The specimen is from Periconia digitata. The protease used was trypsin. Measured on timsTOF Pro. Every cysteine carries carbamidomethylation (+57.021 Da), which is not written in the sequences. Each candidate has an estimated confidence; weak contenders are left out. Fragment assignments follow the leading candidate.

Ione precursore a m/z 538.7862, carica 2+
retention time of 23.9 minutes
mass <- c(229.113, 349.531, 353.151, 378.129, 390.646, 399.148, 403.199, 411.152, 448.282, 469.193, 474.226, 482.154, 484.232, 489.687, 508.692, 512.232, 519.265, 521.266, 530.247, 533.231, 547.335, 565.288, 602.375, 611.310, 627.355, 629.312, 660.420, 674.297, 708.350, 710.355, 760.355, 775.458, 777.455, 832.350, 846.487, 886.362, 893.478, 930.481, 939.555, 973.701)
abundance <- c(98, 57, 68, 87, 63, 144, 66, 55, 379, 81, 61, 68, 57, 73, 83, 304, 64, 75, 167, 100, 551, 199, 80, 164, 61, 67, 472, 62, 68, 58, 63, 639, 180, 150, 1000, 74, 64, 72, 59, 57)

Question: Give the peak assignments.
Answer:
448.282 → y4
547.335 → y5
660.420 → y6
775.458 → y7
846.487 → y8
530.247 → b5
629.312 → b6
930.481 → b9
399.148 → b4-H2O
512.232 → b5-H2O
611.310 → b6-H2O

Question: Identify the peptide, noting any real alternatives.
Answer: ETADLVSTLK
Conf.: 0.99

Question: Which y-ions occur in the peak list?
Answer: y4, y5, y6, y7 and y8.

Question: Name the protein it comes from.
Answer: Mitochondrial ribosomal protein L12 (PDIGIT_LOCUS10741, A0A9W4UJ86), residues 65 to 74.

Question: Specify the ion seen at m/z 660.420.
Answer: At m/z 660.420: y6, corresponding to the last 6 residues (LVSTLK), charge 1+.